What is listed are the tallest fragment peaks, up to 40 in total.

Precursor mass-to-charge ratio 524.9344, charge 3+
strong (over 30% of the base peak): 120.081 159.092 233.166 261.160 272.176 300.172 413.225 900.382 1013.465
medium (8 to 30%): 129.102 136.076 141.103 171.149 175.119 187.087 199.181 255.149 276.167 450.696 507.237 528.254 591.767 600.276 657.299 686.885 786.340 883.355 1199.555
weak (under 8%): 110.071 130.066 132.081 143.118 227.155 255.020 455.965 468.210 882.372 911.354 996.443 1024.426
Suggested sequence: FLIWINEEDHTR (high)
Formula: C72H105N19O21 | Explained intensity: 80% | Protein: Creatine kinase S-type, mitochondrial (CKMT2, P17540) | Position in protein: 259-270
Assigned peaks: immonium F (120.081); a(2) (233.166); y(7) (900.382); internal-IW-CO (272.176); y(8) (1013.465); b(2) (261.160); internal-IW (300.172); y(3) (413.225); immonium W (159.092); y(9)++ (600.276); y(9)-NH3++ (591.767); y(6) (786.340); y(5) (657.299); y(2) (276.167); y(8)++ (507.237); y(4) (528.254); y(7)++ (450.696); y(7)-NH3 (883.355); y(1) (175.119); y(9) (1199.555); y(8)-NH3 (996.443); immonium H (110.071); y(7)-H2O (882.372)

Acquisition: organism=Homo sapiens. Frag. method: HCD.